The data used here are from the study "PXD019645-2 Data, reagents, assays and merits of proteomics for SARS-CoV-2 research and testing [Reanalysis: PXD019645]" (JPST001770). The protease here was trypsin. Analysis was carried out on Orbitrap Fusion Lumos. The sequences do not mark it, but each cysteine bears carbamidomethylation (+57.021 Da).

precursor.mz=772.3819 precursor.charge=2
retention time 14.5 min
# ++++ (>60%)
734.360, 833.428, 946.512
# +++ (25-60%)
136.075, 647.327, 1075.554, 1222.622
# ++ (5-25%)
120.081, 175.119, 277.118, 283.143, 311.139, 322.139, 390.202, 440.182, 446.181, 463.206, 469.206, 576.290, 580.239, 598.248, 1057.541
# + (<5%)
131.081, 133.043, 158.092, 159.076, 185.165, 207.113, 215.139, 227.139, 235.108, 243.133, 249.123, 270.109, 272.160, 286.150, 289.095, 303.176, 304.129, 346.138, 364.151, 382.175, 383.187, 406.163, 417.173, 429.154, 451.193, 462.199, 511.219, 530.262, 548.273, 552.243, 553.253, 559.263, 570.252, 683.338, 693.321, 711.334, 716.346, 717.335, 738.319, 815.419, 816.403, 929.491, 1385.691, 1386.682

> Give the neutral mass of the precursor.
The neutral mass is 1542.749 Da, from (m/z − 1.00728) × 2.

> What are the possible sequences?
SAYFELVSALCQR, firm, 99%

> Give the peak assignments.
y1 +R 175.119
y2 +Q 303.176
y3 +C 463.206
y4 +L 576.290
y5 +A 647.327
y6 +S 734.360
y7 +V 833.428
y8 +L 946.512
y9 +E 1075.554
y10 +F 1222.622
y11 +Y 1385.691
b2 +SA 159.076
b3 +Y 322.139
b4 +F 469.206
b5 +E 598.248
b6 +L 711.334
y1-NH3 158.092
y2-NH3 286.150
y3-NH3 446.181
y4-NH3 559.263
y6-H2O 716.346
y6-NH3 717.335
y7-H2O 815.419
y7-NH3 816.403
y8-NH3 929.491
y9-H2O 1057.541
b3-H2O 304.129
b4-H2O 451.193
b5-H2O 580.239
b6-H2O 693.321
a2 131.081
a5 570.252
a6 683.338
AY-CO internal 207.113
EL-CO internal 215.139
AY internal 235.108
EL internal 243.133
FE-CO internal 249.123
SAL internal 272.160
FE internal 277.118
YF-CO internal 283.143
CQ internal 289.095
YF internal 311.139
AYF internal 382.175
FEL internal 390.202
YFE internal 440.182
AYFE internal 511.219
F immonium 120.081
C(cam) immonium 133.043
Y immonium 136.075

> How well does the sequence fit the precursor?
The error is -0.5 ppm, given a calculated m/z of 772.3823.

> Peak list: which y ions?
y1, y2, y3, y4, y5, y6, y7, y8, y9, y10 and y11.

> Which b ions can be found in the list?
b2, b3, b4, b5 and b6.